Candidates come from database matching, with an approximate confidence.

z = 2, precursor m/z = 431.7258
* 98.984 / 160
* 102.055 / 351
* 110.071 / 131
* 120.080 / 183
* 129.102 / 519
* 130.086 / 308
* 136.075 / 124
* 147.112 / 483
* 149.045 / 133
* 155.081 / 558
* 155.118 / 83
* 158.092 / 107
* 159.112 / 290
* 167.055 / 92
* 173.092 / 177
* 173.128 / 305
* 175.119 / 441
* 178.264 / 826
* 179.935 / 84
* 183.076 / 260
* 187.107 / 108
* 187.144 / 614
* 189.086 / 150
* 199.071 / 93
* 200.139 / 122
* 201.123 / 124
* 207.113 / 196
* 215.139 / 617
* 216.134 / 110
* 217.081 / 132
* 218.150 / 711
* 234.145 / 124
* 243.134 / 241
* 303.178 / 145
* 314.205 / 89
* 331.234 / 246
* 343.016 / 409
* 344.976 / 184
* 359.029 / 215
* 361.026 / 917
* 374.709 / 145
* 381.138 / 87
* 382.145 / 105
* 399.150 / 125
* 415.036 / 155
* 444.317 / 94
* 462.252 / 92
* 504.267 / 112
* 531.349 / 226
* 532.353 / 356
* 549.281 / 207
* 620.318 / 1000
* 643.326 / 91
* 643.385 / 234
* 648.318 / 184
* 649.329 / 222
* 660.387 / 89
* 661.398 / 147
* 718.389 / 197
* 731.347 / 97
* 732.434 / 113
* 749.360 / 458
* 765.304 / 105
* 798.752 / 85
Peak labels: 175.119: y1, 462.252: y3, 549.281: y4, 620.318: y5, 749.360: y6, 243.134: b2, 158.092: y1-NH3, 731.347: y6-H2O, 215.139: a2, 102.055: E immonium
Top candidate: IEASLC(+71.04)R [likely, 75%]
Neutral mass: 861.437 Da

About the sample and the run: The proteins were cleaved with trypsin. Peptides were fragmented with HCD and the spectra were recorded on Orbitrap Fusion Lumos.